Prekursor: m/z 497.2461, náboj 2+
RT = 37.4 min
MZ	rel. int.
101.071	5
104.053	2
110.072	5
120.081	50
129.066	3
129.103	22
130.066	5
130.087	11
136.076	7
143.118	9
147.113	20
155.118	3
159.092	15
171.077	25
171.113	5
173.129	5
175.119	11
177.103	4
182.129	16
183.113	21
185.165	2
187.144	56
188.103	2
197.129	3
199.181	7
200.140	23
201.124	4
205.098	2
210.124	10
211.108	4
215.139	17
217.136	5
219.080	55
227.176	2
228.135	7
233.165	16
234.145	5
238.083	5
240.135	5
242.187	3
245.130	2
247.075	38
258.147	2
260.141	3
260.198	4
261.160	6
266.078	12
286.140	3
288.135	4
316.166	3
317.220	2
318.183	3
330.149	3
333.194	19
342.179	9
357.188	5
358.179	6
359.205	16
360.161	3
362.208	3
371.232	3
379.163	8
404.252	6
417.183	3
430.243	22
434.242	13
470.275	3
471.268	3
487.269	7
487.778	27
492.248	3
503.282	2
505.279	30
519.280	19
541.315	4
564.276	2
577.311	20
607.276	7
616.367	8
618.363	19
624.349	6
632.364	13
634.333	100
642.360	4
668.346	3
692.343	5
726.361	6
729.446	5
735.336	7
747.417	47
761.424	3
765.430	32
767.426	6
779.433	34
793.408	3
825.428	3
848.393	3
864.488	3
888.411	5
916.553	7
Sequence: DMLGFAPSR
Reliability: firm
Other contenders: none found
Theoretical neutral mass: 992.4750 Da | Intensity explained: 34% | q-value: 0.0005 | Protein match: Sodium-dependent neutral amino acid transporter B(0)AT2 (SLC6A15, Q9H2J7) | Location: 559-567 | Neutral mass: 992.478 Da | Stretches of unproven order: D1-M2, P7-S8
Fragment assignments: y1 = 175.12, y3 = 359.21, y4 = 430.24, y5 = 577.31, y6 = 634.33, y7 = 747.42, b2 = 247.08, b3 = 360.16, b4 = 417.18, y3-NH3 = 342.18, a2 = 219.08, int(FAP) = 316.17, int(LGF) = 318.18, imm M = 104.05, imm F = 120.08

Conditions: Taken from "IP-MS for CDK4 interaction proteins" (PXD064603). Derived from Homo sapiens. Experimental condition: strain: HEK-293T; material: cells; genotype: Flag-CDK4 overexpression; treatment: anti-Flag immunoprecipitation; time: 48 h after transfection; extract: Flag M2-agarose pull-down, SDS-PAGE. The protease used was trypsin. Spectra were acquired by HCD fragmentation; the instrument was Orbitrap Fusion Lumos.